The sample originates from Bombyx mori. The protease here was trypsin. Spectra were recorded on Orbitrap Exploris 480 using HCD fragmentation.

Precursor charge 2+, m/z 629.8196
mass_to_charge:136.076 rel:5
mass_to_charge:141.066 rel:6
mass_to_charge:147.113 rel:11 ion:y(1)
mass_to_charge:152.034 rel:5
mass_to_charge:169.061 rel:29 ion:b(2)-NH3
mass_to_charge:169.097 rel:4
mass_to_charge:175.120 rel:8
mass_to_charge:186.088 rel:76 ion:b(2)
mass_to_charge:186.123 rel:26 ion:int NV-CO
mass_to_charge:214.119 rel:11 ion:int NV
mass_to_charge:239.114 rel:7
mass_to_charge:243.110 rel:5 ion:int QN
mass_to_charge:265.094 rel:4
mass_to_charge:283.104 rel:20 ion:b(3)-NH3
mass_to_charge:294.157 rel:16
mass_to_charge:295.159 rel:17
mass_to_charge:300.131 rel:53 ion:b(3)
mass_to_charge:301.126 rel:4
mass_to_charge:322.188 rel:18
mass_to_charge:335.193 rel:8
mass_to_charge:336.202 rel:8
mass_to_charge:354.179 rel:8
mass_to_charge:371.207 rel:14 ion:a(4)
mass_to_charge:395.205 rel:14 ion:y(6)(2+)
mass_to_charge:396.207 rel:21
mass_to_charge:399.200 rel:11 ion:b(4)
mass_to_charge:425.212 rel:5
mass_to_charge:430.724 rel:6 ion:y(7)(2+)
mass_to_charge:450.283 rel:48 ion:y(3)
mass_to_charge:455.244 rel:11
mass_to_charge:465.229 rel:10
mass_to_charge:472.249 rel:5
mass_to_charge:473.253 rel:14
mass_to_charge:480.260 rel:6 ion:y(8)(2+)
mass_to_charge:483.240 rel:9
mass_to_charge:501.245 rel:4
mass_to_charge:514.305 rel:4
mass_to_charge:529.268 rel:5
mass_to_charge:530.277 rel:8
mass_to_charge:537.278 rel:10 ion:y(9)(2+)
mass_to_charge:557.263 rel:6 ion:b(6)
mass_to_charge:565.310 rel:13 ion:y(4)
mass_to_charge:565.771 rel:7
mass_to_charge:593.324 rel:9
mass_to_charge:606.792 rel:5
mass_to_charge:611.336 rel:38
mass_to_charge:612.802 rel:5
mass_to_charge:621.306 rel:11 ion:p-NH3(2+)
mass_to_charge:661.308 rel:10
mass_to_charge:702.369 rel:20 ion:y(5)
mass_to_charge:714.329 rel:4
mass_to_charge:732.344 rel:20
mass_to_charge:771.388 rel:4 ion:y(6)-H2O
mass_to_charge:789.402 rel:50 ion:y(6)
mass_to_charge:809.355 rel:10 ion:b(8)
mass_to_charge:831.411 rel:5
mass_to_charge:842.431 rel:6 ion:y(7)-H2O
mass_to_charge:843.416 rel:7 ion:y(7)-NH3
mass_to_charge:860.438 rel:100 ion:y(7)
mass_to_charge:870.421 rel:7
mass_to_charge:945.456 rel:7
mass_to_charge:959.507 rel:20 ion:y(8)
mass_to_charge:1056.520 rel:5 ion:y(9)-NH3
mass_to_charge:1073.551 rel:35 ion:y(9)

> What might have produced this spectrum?
1. GQNVASHDFRK | almost certain, 99%